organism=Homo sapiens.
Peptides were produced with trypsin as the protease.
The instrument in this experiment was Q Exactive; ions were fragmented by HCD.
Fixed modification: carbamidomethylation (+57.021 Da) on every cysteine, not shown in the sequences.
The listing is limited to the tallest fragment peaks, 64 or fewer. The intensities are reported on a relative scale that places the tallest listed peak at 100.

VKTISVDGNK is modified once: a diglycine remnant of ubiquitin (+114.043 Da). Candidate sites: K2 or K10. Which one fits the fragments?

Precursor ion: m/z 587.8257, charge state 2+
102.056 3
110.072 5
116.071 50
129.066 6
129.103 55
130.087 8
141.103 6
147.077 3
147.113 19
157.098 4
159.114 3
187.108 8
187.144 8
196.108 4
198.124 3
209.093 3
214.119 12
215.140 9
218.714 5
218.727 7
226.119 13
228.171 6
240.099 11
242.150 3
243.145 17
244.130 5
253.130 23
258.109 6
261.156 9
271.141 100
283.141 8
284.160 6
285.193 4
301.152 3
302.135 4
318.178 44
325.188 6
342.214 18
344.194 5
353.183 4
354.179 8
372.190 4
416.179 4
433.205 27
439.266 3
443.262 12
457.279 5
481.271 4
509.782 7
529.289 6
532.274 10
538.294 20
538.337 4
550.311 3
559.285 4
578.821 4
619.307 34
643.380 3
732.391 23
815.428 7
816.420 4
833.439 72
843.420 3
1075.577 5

The site turns out to be K2: VK[+114.0429]TISVDGNK. Localization to K2 is in line with y_3 at 318.178, y_6 at 619.307 and y_8 at 833.439; localization to K10 is not.

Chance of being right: 99%
Assigned peaks: 147.113: y_1, 261.156: y_2, 318.178: y_3, 433.205: y_4, 532.274: y_5, 619.307: y_6, 732.391: y_7, 833.439: y_8, 1075.577: y_9, 538.294: y_9++, 342.214: b_2, 443.262: b_3, 643.380: b_5, 129.103: y_1-H2O, 130.087: y_1-NH3, 243.145: y_2-H2O, 244.130: y_2-NH3, 301.152: y_3-NH3, 416.179: y_4-NH3, 815.428: y_8-H2O, 816.420: y_8-NH3, 529.289: y_9-H2O++, 325.188: b_2-NH3, 538.337: b_4-H2O, 578.821: p-H2O++, 159.114: int SV-CO, 187.108: int SV, 187.144: int TI-CO, 215.140: int TI, 302.135: int SVD, 344.194: int K[+114.0429]T, 439.266: int K[+114.0429]TI-H2O, 457.279: int K[+114.0429]TI